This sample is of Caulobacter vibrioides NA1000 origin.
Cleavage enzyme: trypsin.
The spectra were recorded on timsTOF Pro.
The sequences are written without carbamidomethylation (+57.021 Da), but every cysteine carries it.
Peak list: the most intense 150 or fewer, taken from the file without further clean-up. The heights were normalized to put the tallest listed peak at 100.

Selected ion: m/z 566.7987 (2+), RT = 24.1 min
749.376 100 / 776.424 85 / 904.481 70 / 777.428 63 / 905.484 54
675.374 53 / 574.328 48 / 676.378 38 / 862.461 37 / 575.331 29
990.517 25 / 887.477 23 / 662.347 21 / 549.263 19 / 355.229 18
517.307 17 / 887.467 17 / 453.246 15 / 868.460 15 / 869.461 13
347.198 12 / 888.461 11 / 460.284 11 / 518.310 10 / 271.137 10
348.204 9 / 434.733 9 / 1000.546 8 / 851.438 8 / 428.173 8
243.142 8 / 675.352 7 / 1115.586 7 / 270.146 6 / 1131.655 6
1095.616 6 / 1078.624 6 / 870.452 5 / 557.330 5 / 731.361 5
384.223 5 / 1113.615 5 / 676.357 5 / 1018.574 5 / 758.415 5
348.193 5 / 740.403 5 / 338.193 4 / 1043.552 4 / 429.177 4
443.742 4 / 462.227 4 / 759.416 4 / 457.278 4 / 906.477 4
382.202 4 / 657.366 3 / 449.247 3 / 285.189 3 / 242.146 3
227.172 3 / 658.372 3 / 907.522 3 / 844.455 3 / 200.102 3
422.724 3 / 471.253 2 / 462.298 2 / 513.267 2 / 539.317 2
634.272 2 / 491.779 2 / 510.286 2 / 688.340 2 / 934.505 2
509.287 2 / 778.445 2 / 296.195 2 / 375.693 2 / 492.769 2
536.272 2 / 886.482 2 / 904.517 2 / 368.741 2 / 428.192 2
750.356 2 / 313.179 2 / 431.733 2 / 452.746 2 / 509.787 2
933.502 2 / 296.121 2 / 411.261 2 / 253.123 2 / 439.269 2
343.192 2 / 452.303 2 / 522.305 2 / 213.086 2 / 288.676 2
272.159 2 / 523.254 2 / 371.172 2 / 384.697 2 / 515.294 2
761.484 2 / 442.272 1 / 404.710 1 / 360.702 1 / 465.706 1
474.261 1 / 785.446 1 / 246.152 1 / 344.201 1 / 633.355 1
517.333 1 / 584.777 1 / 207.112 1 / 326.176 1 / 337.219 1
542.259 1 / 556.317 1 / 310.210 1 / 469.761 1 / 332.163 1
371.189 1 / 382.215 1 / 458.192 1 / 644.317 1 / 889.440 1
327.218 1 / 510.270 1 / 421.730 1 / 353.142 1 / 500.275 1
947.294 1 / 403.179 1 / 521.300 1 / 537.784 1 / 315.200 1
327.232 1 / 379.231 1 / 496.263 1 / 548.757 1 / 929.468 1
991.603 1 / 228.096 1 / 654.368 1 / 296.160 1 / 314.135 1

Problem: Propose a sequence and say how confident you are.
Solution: AAGAISLSDTAR
Conf.: firm, 99%

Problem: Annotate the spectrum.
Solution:
b3 200.102
a4 243.142
y2 246.152
b4 271.137
int. AIS 272.159
y3 347.198
b5 384.223
int. SLSD 403.179
y8-H2O 2+ 422.724
y8 2+ 431.733
b6-H2O 453.246
y4 462.227
b6 471.253
y5 549.263
y6 662.347
y7-H2O 731.361
y7 749.376
y8-H2O 844.455
y8 862.461
y9 933.502
y10 990.517
y11-H2O 1043.552

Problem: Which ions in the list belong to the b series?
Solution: b3, b4, b5 and b6.